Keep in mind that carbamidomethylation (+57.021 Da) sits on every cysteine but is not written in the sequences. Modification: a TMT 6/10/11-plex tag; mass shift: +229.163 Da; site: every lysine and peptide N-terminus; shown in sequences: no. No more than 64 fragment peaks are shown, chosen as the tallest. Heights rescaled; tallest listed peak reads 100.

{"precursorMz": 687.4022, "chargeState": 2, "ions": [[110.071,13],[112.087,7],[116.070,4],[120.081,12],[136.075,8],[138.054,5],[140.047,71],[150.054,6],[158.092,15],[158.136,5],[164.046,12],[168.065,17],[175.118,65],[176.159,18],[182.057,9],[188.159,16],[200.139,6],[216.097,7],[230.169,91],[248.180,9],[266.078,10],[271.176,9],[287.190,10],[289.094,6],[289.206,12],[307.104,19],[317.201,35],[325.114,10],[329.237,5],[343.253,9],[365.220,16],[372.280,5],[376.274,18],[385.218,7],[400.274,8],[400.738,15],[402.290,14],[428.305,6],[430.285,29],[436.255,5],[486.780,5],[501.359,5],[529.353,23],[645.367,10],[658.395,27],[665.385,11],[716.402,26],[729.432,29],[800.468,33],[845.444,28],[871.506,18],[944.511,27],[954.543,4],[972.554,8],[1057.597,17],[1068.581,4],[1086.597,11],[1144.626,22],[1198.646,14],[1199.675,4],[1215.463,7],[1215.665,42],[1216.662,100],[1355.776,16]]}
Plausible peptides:
  SLVEAAATNIR [99%]
Modified residues: only the fixed ones | Formula: C56[13C]4H105N16[15N]O19 | Calculated monoisotopic mass: 1372.7877 Da | Mass error: +1.5 ppm | Intensity explained: 50% | Cleavages seen: 10 of 10 | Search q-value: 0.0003 | Protein's organism: Nematostella vectensis | Neutral mass: 1372.790 Da | Stretches of unproven order: none
Peak labels:
112.087,immonium R-NH3
158.092,y1-NH3
175.118,y1
216.097,int TN
230.169,tag ion
271.176,y2-NH3
289.206,a1
317.201,b1
385.218,y3-NH3
402.290,a2
430.285,b2
501.359,a3
529.353,b3
645.367,y6
658.395,b4
716.402,y7
729.432,b5
800.468,b6
845.444,y8
871.506,b7
944.511,y9
954.543,b8-H2O
972.554,b8
1057.597,y10
1068.581,b9-H2O
1086.597,b9
1199.675,b10

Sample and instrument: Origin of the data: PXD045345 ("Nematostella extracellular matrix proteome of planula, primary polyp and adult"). The sample is from Nematostella vectensis. Experimental condition: material: decellularized mesoglea (extracellular matrix). Digestion: trypsin. Mass spectrometer: Q Exactive.